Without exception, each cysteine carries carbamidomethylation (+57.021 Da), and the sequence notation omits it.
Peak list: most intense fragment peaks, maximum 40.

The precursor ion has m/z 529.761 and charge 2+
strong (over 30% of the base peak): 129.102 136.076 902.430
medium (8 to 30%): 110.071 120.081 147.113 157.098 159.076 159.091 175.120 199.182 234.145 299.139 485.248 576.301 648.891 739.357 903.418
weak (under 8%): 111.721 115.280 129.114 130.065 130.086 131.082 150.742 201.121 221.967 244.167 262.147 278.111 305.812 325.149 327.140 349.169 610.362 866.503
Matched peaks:
  147.11 y1 +K
  234.15 y2 +S
  349.17 y3 +D
  576.30 y5 +NL
  739.36 y6 +Y
  902.43 y7 +Y
  157.10 b2 +GV
  130.09 y1-NH3
  129.10 a2
  136.08 immonium Y
ID: GVYYNLDSK, probability 0.99
Modified residues: none
Formula: C48H71N11O16
Bonds covered: 6 of 8
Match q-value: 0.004
Source protein: Josephin-2 (JOSD2, Q8TAC2)
Protein positions: 134-142
Taxon: Homo sapiens
Order not fixed by the main ion series: G1-V2, N5-L6

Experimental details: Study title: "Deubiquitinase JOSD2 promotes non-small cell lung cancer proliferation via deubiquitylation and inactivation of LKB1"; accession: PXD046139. The specimen is from Homo sapiens. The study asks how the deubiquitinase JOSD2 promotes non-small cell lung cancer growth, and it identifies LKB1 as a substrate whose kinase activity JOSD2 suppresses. Experimental condition: material: cell lysate affinity pull-down. Digestion of the proteins employed trypsin. Measured on Q Exactive Plus (HCD).